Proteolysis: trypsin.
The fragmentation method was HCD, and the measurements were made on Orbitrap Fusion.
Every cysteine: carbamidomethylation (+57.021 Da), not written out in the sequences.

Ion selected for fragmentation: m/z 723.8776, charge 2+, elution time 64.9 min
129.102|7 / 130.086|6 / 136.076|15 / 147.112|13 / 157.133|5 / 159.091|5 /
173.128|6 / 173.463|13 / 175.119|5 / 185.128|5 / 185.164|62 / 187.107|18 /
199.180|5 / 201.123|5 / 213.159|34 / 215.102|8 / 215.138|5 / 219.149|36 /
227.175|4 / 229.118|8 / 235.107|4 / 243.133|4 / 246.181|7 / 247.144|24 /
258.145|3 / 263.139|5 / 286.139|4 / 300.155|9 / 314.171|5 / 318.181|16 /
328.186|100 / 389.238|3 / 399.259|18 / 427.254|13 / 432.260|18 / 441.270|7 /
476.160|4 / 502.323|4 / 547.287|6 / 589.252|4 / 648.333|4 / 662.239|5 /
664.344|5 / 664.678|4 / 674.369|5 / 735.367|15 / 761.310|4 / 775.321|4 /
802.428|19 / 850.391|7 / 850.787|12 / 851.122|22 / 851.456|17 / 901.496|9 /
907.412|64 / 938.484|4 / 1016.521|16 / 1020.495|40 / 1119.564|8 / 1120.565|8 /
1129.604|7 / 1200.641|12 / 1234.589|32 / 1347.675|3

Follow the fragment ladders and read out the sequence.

With a charge of 2+, the precursor at m/z 723.8776 amounts to 1445.741 Da as a neutral molecule.

Series: y; read from: C-terminus; start: water plus a proton (19.018):
y1 147.112: +128.094 = K
y2 246.181: +99.069 = V
y3 432.260: +186.079 = W
y4 547.287: +115.027 = D
y5 648.333: +101.046 = T
y6 735.367: +87.034 = S
y7 850.391: +115.024 = D
y8 907.412: +57.021 = G
y9 1020.495: +113.083 = L/I
y10 1119.564: +99.069 = V
y11 1234.589: +115.025 = D
y12 1347.675: +113.086 = L/I
Step from the final y ion to the whole peptide (MH+): 99.07 = V

b series, read from the N-terminus, starting from a proton (1.007):
b2 213.159: +212.152 = tentatively L/I + V, order unknown
b3 328.186: +115.027 = D
b4 427.254: +99.068 = V

Peptide match VLDVLGDSTDWVK; calc. mass 1445.740 Da. The mass differences alone cannot distinguish L from I.

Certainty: 99%
Fragment annotation:
129.102 y1-H2O
130.086 y1-NH3
147.112 y1
159.091 imm. W
185.164 a2
187.107 int(DV-CO)
201.123 int(LD-CO)
213.159 b2
215.102 int(DV)
229.118 int(LD)
246.181 y2
286.139 int(LGD)
328.186 b3
399.259 a4
427.254 b4
432.260 y3
441.270 int(LDVL)
547.287 y4
648.333 y5
735.367 y6
850.391 y7
907.412 y8
1020.495 y9
1119.564 y10
1120.565 y10 iso1
1234.589 y11
1347.675 y12